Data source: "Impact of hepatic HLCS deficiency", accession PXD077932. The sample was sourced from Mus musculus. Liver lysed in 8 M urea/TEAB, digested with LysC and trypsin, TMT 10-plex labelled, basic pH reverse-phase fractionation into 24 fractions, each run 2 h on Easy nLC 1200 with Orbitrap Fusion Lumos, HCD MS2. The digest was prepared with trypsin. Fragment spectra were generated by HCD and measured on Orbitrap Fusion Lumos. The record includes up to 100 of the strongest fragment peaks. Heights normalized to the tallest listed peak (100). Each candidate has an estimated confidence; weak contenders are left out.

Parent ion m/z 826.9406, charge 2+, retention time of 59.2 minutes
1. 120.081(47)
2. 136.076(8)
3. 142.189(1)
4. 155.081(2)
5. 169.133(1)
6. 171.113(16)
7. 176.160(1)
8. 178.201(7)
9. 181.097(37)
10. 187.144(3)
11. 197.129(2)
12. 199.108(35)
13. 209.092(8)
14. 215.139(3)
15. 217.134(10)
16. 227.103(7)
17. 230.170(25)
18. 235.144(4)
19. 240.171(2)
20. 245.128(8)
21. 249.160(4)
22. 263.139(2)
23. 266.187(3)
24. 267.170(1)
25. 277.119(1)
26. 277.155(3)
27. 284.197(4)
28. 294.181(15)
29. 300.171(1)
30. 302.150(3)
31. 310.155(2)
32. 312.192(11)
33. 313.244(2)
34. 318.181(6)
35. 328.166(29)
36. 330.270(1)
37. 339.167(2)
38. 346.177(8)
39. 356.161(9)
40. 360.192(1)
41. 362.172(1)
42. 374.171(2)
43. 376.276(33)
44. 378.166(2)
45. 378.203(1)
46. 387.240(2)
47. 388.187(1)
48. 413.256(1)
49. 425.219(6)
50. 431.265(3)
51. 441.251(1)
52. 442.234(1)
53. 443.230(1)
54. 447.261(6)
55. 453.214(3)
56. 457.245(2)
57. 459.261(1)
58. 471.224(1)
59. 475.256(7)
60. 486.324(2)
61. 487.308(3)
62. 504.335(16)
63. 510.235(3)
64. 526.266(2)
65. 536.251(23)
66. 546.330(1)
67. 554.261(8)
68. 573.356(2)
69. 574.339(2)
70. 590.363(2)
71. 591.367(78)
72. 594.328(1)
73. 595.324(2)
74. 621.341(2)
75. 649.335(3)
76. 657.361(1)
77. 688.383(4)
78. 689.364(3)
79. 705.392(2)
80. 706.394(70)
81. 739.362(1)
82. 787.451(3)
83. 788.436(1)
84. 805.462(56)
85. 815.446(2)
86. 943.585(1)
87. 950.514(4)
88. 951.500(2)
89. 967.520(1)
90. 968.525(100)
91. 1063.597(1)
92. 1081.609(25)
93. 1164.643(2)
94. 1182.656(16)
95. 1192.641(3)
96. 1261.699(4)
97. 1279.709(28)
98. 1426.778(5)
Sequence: EPFPTIYVDSQK(tmt)
Chance of being right: 99%
Could also be: -
PTMs: a TMT 6/10/11-plex tag on K12
Chemical formula: C74[13C]4H118N15[15N]O23
Calculated monoisotopic mass: 1651.8660 Da
Error: +0.4 ppm
Matched intensity: 78%
Bonds covered: 10 of 11
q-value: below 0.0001
Protein match: Asparagine--tRNA ligase, cytoplasmic (Nars1, Q8BP47)
Residues: 50-61
Fragment matches: 376.276 (y1) | 504.335 (y2) | 591.367 (y3) | 706.394 (y4) | 805.462 (y5) | 968.525 (y6) | 1081.609 (y7) | 1182.656 (y8) | 1279.709 (y9) | 1426.778 (y10) | 227.103 (b2) | 374.171 (b3) | 471.224 (b4) | 486.324 (y2-H2O) | 487.308 (y2-NH3) | 573.356 (y3-H2O) | 574.339 (y3-NH3) | 688.383 (y4-H2O) | 689.364 (y4-NH3) | 787.451 (y5-H2O) | 788.436 (y5-NH3) | 950.514 (y6-H2O) | 951.500 (y6-NH3) | 1063.597 (y7-H2O) | 1164.643 (y8-H2O) | 1261.699 (y9-H2O) | 209.092 (b2-H2O) | 356.161 (b3-H2O) | 453.214 (b4-H2O) | 554.261 (b5-H2O) | 199.108 (a2) | 346.177 (a3) | 443.230 (a4) | 187.144 (int. TI-CO) | 197.129 (int. TI-H2O) | 215.139 (int. TI) | 217.134 (int. PF-CO) | 235.144 (int. YV-CO) | 245.128 (int. PF) | 249.160 (int. IY-CO) | 263.139 (int. YV) | 277.155 (int. IY) | 294.181 (int. PTI-H2O) | 312.192 (int. PTI) | 360.192 (int. TIY-H2O) | 378.166 (int. YVD) | 378.203 (int. TIY) | 459.261 (int. FPTI) | 475.256 (int. PTIY) | 120.081 (Imm-F) | 136.076 (Imm-Y) | 230.170 (whole tag)